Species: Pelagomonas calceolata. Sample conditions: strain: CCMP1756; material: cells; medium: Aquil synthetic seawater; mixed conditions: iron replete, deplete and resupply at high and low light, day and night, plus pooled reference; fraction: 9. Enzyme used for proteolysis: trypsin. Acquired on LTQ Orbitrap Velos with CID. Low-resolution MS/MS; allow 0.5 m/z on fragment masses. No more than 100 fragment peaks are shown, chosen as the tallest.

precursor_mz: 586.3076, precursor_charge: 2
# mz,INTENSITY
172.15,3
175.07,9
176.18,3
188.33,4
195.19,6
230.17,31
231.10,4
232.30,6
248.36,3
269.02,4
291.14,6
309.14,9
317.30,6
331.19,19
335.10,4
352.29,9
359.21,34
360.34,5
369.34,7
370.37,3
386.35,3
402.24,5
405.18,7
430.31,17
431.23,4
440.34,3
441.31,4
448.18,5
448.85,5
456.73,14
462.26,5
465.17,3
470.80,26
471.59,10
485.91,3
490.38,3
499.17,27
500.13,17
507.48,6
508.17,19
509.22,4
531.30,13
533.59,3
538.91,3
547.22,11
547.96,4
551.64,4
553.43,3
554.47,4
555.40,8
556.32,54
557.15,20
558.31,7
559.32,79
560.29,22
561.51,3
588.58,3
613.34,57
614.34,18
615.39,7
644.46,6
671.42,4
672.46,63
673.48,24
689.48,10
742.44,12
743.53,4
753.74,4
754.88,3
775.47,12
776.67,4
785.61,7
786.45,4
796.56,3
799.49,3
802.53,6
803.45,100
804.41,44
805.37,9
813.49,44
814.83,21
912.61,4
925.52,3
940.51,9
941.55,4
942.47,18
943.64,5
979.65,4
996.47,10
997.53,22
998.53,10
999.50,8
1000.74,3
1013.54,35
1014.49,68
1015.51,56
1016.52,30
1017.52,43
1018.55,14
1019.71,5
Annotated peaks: 175.07 y1 +R | 232.30 y2 +G | 369.34 y3 +H | 613.34 y5 +LM | 742.44 y6 +E | 813.49 y7 +A | 359.21 b1 +[TMT6plex]-E | 430.31 b2 +A | 559.32 b3 +E | 672.46 b4 +L | 803.45 b5 +M | 940.51 b6 +H | 470.80 b6^2 | 997.53 b7 +G | 352.29 y3-NH3 | 331.19 a1 | 402.24 a2 | 531.30 a3 | 644.46 a4 | 775.47 a5 | 360.34 b1 iso1 | 431.23 b2 iso1 | 560.29 b3 iso1 | 614.34 y5 iso1 | 673.48 b4 iso1 | 743.53 y6 iso1 | 804.41 b5 iso1 | 941.55 b6 iso1 | 998.53 b7 iso1
Leading candidate: [TMT6plex]-EAELMHGR
Posterior probability: 99%
Modified residues: a TMT 6/10/11-plex tag on the N-terminus | Molecular formula: C46[13C]4H83N14[15N]O15S | Theoretical neutral mass: 1170.6018 Da | Share of listed intensity explained: 48% | Observed mass: 1170.601 Da